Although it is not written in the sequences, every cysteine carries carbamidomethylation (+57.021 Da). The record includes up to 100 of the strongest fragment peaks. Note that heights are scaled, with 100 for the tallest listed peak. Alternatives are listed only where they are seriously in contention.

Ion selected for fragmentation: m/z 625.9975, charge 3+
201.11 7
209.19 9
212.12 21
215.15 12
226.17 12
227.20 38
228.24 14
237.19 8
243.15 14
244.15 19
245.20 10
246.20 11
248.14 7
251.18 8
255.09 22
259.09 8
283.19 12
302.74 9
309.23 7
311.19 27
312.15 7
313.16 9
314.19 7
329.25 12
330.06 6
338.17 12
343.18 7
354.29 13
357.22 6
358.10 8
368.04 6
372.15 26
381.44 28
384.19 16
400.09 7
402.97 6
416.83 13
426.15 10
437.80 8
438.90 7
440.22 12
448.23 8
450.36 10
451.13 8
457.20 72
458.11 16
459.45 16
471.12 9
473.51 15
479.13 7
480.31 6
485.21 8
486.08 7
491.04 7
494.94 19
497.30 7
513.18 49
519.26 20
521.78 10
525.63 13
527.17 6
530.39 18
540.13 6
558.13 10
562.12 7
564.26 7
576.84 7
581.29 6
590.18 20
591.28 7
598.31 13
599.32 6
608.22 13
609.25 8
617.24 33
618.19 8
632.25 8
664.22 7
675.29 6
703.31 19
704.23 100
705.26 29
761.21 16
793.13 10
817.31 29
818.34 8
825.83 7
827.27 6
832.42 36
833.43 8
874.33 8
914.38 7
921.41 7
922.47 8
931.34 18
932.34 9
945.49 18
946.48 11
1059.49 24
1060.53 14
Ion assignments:
704.23	y6
457.20	y4
832.42	b8
617.24	y5
705.26	y6 iso1
817.31	y7
1059.49	b10
255.09	a3
519.26	b5
590.18	b6
703.31	b7
945.49	b9
530.39	b10++
931.34	y8
458.11	y4 iso1
1060.53	b10 iso1
416.83	b8++
440.22	y4-NH3
946.48	b9 iso1
246.20	y2
932.34	y8 iso1
833.43	b8 iso1
818.34	y7 iso1
618.19	y5 iso1
591.28	b6 iso1
309.23	y5++
914.38	y8-NH3
675.29	a7
Interpretation: APNVHALELNISCPNVK
P(correct): 0.99
Mods: only the fixed ones
Molecular formula: C81H134N24O25S
Precursor error: +1.8 ppm
Matched intensity: 43%
Cleavages seen: 10 of 16
Protein match: Dihydroorotate dehydrogenase B (NAD(+)), catalytic subunit (pyrD, P25996)
Location: 116-132
Order not fixed by the main ion series: A1-H5, P14-N15, V16-K17

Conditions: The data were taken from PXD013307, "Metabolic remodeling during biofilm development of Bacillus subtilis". The material is from Bacillus subtilis subsp. subtilis NCIB 3610 = ATCC 6051 = DSM 10. The sample: strain: NCIB 3610; material: pellicle biofilm cells; time: 28 h. Proteins were digested with trypsin. Note that fragmentation was by HCD. Fragment tolerance: 0.5 m/z.